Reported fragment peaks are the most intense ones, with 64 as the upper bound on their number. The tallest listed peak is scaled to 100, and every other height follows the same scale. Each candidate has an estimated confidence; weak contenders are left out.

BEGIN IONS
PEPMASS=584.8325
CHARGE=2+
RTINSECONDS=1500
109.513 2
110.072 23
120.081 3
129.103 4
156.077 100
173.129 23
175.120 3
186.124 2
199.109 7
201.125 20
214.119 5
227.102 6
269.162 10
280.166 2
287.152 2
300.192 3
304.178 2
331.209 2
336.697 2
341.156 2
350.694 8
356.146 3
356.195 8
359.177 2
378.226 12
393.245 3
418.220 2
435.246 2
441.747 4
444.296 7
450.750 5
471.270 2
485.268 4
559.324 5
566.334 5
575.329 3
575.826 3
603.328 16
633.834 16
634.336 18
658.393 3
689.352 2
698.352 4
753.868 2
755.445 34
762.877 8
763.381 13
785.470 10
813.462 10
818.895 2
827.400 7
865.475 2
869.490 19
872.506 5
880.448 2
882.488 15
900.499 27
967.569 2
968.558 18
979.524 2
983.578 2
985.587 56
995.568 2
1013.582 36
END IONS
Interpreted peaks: [(156.077, "y1"), (269.162, "y2"), (356.195, "y3"), (566.334, "y5"), (865.475, "y8"), (304.178, "b2"), (603.328, "b5"), (350.694, "b6^2"), (813.462, "b7"), (900.499, "b8"), (450.750, "b8^2"), (1013.582, "b9"), (331.209, "y6-18^2"), (287.152, "b2-17"), (882.488, "b8-18"), (441.747, "b8-18^2"), (995.568, "b9-18"), (575.329, "a5"), (785.470, "a7"), (872.506, "a8"), (985.587, "a9"), (575.826, "parent-18^2"), (173.129, "internal IS-28"), (201.125, "internal IS"), (110.072, "imm H"), (120.081, "imm F")]
Sequence: FREGLPISIH
Confidence in the match: 99%
Modified residues: none | Formula: C54H85N15O14 | Theoretical neutral mass: 1167.6400 Da | Precursor mass error: +8.9 ppm | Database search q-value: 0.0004 | Observed mass: 1167.650 Da | Termini: one end was not made by the enzyme | Order taken from the database: F1-R2, E3-L5

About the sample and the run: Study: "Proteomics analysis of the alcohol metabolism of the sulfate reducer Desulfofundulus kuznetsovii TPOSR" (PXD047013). The sample originates from Desulfofundulus sp. TPOSR. Sample details: strain: TPOSR (DSM 110707); genome: GCF_011393055.1; material: cells; time: mid-exponential phase. The proteins underwent trypsin digestion. Acquisition: HCD on Orbitrap Exploris 480.